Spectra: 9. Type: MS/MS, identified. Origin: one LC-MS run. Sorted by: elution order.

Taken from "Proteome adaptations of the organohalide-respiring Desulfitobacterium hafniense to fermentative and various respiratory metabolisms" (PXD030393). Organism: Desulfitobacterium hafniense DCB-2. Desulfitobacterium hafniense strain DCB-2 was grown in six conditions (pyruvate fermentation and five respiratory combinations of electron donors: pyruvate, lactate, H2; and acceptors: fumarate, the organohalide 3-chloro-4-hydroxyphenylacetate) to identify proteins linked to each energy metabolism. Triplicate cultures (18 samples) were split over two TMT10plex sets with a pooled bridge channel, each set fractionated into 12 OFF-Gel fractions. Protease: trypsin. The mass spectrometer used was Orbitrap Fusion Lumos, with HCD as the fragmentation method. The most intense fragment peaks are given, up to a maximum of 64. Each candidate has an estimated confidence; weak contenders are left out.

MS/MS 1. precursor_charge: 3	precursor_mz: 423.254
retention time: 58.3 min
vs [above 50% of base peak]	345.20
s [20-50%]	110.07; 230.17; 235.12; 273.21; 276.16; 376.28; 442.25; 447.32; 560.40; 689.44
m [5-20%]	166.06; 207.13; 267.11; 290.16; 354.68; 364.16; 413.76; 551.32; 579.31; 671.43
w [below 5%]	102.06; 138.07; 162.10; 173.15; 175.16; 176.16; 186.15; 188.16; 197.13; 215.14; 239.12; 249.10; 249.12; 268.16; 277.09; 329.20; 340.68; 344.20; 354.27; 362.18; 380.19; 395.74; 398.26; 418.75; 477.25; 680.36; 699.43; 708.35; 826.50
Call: [TMT6plex]-DPHELAK[TMT6plex]
Estimated confidence: very high, 99%
Formula: C51[13C]8H96N12[15N]2O16; Share of listed intensity explained: 79%; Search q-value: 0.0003; Measured neutral mass: 1266.740 Da; Stretches of unproven order: none
Peaks accounted for: y1 (376.28), y2 (447.32), y3 (560.40), y4 (689.44), y5 (826.50), y5(2+) (413.76), b1 (345.20), b2 (442.25), b3 (579.31), b3(2+) (290.16), b4 (708.35), b4(2+) (354.68), y4-H2O (671.43), a3 (551.32), a4 (680.36), int(PH-CO) (207.13), int(PH) (235.12), int(HE-CO) (239.12), int(HE-H2O) (249.10), int(HE) (267.11), int(HEL-H2O) (362.18), int(PHE) (364.16), int(HEL) (380.19), int(PHEL) (477.25), Imm-E (102.06), Imm-H (110.07), tag ion (230.17)

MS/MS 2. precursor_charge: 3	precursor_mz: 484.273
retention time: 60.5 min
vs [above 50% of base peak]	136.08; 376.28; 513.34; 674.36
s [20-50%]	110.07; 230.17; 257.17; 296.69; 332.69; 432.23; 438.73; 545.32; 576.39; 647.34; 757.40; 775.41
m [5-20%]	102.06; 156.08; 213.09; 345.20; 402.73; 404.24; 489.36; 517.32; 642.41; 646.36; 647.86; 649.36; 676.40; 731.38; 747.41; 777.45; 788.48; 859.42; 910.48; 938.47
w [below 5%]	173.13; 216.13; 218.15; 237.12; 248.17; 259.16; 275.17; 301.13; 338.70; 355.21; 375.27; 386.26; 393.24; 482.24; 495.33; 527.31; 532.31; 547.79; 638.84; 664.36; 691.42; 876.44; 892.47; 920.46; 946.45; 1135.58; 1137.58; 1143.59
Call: [TMT6plex]-DSIETYHK[TMT6plex]
Estimated confidence: very high, 99%
Formula: C59[13C]8H105N13[15N]2O20; Share of listed intensity explained: 68%; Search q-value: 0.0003; Measured neutral mass: 1449.797 Da; Stretches of unproven order: none
Peaks accounted for: y1 (376.28), y2 (513.34), y2(2+) (257.17), y3 (676.40), y3(2+) (338.70), y4 (777.45), b1 (345.20), b2 (432.23), b3 (545.32), b4 (674.36), b5 (775.41), b6 (938.47), y2-H2O (495.33), b3-H2O (527.31), b5-H2O (757.40), b6-H2O (920.46), a2 (404.24), a3 (517.32), a4 (646.36), a5 (747.41), a6 (910.48), int(YH) (301.13), Imm-E (102.06), Imm-H (110.07), Imm-Y (136.08), tag ion (230.17)

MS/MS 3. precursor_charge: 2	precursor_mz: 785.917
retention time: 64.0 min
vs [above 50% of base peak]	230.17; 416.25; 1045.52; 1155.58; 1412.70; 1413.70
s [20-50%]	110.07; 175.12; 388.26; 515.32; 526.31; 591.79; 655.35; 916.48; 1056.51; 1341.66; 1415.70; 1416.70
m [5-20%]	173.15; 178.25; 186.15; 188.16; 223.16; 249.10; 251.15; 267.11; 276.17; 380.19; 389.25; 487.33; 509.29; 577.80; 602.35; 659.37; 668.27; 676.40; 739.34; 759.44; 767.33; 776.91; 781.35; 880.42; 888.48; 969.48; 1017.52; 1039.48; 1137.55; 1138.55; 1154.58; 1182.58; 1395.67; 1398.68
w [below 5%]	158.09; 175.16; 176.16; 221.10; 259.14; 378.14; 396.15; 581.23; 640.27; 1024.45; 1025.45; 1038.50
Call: [TMT6plex]-WVSGQEEHITR
Estimated confidence: very high, 99%
Formula: C66[13C]4H108N19[15N]O21; Share of listed intensity explained: 70%; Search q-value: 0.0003; Measured neutral mass: 1569.819 Da; Stretches of unproven order: Q5-E6
Peaks accounted for: y1 (175.12), y2 (276.17), y3 (389.25), y4 (526.31), y5 (655.35), y8 (969.48), y9 (1056.51), y10 (1155.58), b1 (416.25), b2 (515.32), b3 (602.35), b4 (659.37), b6 (916.48), b7 (1045.52), b8 (1182.58), b8(2+) (591.79), y1-NH3 (158.09), y2-NH3 (259.14), y4-NH3 (509.29), y9-H2O (1038.50), y9-NH3 (1039.48), y10-NH3 (1138.55), a1 (388.26), a2 (487.33), a6 (888.48), a7 (1017.52), a8 (1154.58), prec-H2O(2+) (776.91), int(HI-CO) (223.16), int(EH-H2O) (249.10), int(HI) (251.15), int(EH) (267.11), int(EEH-H2O) (378.14), int(EHI) (380.19), int(EEH) (396.15), Imm-H (110.07), tag ion (230.17)

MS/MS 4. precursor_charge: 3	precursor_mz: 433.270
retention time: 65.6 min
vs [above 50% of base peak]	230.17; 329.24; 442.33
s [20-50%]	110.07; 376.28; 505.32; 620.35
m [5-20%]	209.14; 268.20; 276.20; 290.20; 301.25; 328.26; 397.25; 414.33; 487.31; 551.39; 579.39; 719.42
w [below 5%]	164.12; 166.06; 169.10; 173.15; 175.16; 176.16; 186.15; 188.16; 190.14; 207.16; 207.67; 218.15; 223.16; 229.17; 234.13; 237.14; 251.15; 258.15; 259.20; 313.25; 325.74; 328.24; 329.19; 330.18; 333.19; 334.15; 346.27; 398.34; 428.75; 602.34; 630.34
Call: [TMT6plex]-VIHVDEK[TMT6plex]
Estimated confidence: very high, 99%
Formula: C53[13C]8H102N12[15N]2O16; Share of listed intensity explained: 86%; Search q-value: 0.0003; Measured neutral mass: 1296.788 Da; Stretches of unproven order: none
Peaks accounted for: y1 (376.28), y2 (505.32), y3 (620.35), y4 (719.42), y5(2+) (428.75), b1 (329.24), b2 (442.33), b3 (579.39), b3(2+) (290.20), b5(2+) (397.25), y2-H2O (487.31), y3-H2O (602.34), a1 (301.25), a2 (414.33), a3 (551.39), int(HV-CO) (209.14), int(IH-CO) (223.16), int(HV) (237.14), int(IH) (251.15), Imm-H (110.07), tag ion (230.17)

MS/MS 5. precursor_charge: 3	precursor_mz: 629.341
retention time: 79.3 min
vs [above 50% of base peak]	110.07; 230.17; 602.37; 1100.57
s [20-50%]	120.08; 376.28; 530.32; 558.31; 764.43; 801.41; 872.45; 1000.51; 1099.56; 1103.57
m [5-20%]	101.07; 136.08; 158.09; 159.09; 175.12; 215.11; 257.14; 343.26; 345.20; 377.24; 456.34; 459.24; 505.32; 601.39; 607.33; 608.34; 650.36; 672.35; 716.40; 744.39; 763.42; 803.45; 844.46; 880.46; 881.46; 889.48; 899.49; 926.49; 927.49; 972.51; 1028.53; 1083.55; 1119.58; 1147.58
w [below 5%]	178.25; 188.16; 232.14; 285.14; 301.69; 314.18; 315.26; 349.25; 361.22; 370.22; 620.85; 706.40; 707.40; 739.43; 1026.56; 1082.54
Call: [TMT6plex]-DNVWGAQFHPEK[TMT6plex]
Estimated confidence: very high, 99%
Formula: C81[13C]8H130N20[15N]2O23; Share of listed intensity explained: 59%; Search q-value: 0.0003; Measured neutral mass: 1885.001 Da; Stretches of unproven order: none
Peaks accounted for: y1 (376.28), y2 (505.32), y3 (602.37), y3(2+) (301.69), y4 (739.43), y4(2+) (370.22), b1 (345.20), b2 (459.24), b3 (558.31), b4 (744.39), b5 (801.41), b6 (872.45), b7 (1000.51), b8 (1147.58), y4-H2O(2+) (361.22), a3 (530.32), a4 (716.40), a6 (844.46), a7 (972.51), a8 (1119.58), int(FH-CO) (257.14), int(FH) (285.14), Imm-Q (101.07), Imm-H (110.07), Imm-F (120.08), Imm-W (159.09), tag ion (230.17)
Looks chimeric with: [TMT6plex]-FTEVGYVGR (2+, m/z 628.85): y1 (175.12), y2 (232.14), b3 (607.33), y6 (650.36), b4 (706.40), b5 (763.42), y8 (880.46), b6 (926.49)

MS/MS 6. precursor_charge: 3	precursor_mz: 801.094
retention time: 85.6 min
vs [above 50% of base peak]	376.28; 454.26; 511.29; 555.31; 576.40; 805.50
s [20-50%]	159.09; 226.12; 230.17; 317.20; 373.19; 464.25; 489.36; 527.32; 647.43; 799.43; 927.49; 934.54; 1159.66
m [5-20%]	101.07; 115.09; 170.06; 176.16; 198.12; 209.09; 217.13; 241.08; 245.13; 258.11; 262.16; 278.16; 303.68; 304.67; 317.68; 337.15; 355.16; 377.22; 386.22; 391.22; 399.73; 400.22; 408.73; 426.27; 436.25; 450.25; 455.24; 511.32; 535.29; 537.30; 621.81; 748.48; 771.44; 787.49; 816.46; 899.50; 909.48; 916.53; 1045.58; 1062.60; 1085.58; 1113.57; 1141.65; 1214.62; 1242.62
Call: [TMT6plex]-SHTPFQWEPQEGTASLK[TMT6plex]
Estimated confidence: very high, 99%
Formula: C103[13C]8H167N25[15N]2O32; Share of listed intensity explained: 85%; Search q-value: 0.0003; Measured neutral mass: 2400.260 Da; Stretches of unproven order: P4-F5
Peaks accounted for: y1 (376.28), y2 (489.36), y3 (576.40), y4 (647.43), y5 (748.48), y6 (805.50), y7 (934.54), y8 (1062.60), y9 (1159.66), b1 (317.20), b2 (454.26), b3 (555.31), b3(2+) (278.16), b5 (799.43), b5(2+) (400.22), b6 (927.49), b6(2+) (464.25), b7 (1113.57), b8 (1242.62), b8(2+) (621.81), y6-H2O (787.49), y7-H2O (916.53), y8-NH3 (1045.58), y9-H2O (1141.65), b2-H2O (436.25), b3-H2O (537.30), b4-H2O(2+) (317.68), b5-H2O(2+) (391.22), b6-H2O (909.48), b6-H2O(2+) (455.24), a2 (426.27), a3 (527.32), a5 (771.44), a6 (899.50), a7 (1085.58), a8 (1214.62), int(PQ-CO) (198.12), int(PF-CO) (217.13), int(PQ) (226.12), int(PF) (245.13), int(QE) (258.11), int(EPQ-H2O) (337.15), int(EPQ) (355.16), int(PFQ) (373.19), Imm-Q (101.07), Imm-W (159.09), tag ion (230.17)

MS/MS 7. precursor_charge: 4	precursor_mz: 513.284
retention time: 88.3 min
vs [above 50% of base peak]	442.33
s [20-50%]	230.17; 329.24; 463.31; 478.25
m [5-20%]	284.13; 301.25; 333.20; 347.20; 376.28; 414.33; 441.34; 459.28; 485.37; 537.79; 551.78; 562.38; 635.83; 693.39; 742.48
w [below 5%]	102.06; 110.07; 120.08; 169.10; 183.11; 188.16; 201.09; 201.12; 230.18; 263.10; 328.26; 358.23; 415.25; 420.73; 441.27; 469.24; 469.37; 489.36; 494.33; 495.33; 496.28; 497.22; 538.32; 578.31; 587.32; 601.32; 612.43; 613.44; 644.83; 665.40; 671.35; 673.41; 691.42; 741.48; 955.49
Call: [TMT6plex]-GATPHFDFVSAEVSK[TMT6plex]
Estimated confidence: very high, 99%
Formula: C88[13C]8H146N20[15N]2O27; Share of listed intensity explained: 44%; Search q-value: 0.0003; Measured neutral mass: 2049.107 Da; Stretches of unproven order: G1-A2, P4-H5
Peaks accounted for: y1 (376.28), y2 (463.31), y3 (562.38), y4 (691.42), b2 (358.23), b3 (459.28), b5 (693.39), b5(2+) (347.20), b6(2+) (420.73), b7 (955.49), b7(2+) (478.25), b8(2+) (551.78), b9(2+) (601.32), b10(2+) (644.83), y4-H2O (673.41), b3-H2O (441.27), b4-H2O (538.32), b7-H2O(2+) (469.24), b10-H2O(2+) (635.83), b11-H2O(2+) (671.35), a5 (665.40), int(PHFD) (497.22), Imm-E (102.06), Imm-H (110.07), Imm-F (120.08), tag ion (230.17)

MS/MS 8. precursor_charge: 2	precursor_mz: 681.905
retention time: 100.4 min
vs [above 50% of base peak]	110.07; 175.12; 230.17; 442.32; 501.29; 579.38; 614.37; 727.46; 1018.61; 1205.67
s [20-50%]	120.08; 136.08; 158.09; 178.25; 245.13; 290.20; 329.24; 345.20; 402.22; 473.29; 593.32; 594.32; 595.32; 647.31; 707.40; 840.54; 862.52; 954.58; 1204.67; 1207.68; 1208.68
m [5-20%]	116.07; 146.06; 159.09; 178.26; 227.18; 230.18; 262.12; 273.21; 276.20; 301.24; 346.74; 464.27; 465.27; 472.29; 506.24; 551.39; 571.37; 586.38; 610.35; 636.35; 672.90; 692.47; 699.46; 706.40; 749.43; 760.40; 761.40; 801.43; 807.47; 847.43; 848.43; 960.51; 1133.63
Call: [TMT6plex]-DGVIILNFSR
Estimated confidence: very high, 99%
Formula: C59[13C]4H104N15[15N]O17; Share of listed intensity explained: 43%; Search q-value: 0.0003; Measured neutral mass: 1361.795 Da; Stretches of unproven order: F8-S9
Peaks accounted for: y1 (175.12), y5 (636.35), y6 (749.43), y7 (862.52), y9 (1018.61), b1 (345.20), b2 (402.22), b3 (501.29), b4 (614.37), b5 (727.46), b6 (840.54), b7 (954.58), y1-NH3 (158.09), y2-NH3 (245.13), y4-NH3 (506.24), y8-H2O(2+) (472.29), a3 (473.29), a4 (586.38), a5 (699.46), prec-H2O(2+) (672.90), Imm-F (120.08), tag ion (230.17)

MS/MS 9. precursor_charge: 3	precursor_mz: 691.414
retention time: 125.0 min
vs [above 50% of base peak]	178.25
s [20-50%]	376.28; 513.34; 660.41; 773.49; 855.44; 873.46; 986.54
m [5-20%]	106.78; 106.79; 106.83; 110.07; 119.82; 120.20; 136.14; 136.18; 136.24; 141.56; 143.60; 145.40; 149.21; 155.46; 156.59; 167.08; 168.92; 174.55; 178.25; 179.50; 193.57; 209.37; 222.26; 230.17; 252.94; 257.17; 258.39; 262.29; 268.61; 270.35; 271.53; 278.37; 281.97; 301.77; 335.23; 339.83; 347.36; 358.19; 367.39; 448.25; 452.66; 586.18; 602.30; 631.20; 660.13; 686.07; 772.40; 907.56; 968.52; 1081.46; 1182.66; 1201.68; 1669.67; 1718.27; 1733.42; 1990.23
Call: [TMT6plex]-QEDIGTLLTVLFHK[TMT6plex]
Estimated confidence: very high, 99%
Formula: C90[13C]8H160N20[15N]2O26; Share of listed intensity explained: 38%; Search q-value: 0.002; Measured neutral mass: 2071.220 Da; Stretches of unproven order: Q1-D3, I4-G5, L8-V10
Peaks accounted for: y1 (376.28), y2 (513.34), y2(2+) (257.17), y3 (660.41), y4 (773.49), b3 (602.30), b5 (772.40), b6 (873.46), b7 (986.54), b6-H2O (855.44), b7-H2O (968.52), b9-H2O (1182.66), Imm-H (110.07), tag ion (230.17)